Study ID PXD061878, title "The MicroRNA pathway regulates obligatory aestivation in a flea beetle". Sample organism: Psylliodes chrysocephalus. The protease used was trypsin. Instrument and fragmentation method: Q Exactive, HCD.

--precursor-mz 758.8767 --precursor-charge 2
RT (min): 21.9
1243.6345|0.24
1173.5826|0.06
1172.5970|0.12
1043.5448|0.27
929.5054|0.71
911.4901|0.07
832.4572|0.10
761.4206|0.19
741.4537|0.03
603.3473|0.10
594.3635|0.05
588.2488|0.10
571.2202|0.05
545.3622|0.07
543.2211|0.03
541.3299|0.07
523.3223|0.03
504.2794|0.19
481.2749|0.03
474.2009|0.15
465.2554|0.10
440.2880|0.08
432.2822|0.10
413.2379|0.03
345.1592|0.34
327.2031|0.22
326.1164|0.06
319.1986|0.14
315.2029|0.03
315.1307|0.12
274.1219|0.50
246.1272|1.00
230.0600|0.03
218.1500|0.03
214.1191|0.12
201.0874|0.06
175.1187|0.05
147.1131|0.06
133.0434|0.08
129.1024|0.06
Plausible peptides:
1) C[+57.0215]IAENPAGTVGTQAK (confidence 0.99)
Modified residues: carbamidomethylation on C1 | Elemental formula: C62H105N19O23S | Calculated mass: 1515.7351 Da | Precursor error: +2.4 ppm | Share of listed intensity explained: 79% | Backbone bonds with an ion: 10 of 14 | From protein: Titin (PSYICH_LOCUS13344, A0A9P0D1M7) | Protein positions: 4699-4713 | Species: Psylliodes chrysocephalus | Observed mass: 1515.739 Da | Order taken from the database: C1-I2, G8-T9, G11-Q13
Matched peaks: y1 147.1131, y2 218.1500, y5 504.2794, y6 603.3473, y8 761.4206, y9 832.4572, y10 929.5054, y10++ 465.2554, y11 1043.5448, y12 1172.5970, y13 1243.6345, b2 274.1219, b3 345.1592, b4 474.2009, b5 588.2488, y1-H2O 129.1024, y10-H2O 911.4901, b5-NH3 571.2202, a1 133.0434, a2 246.1272, internal AE 201.0874, internal AEN 315.1307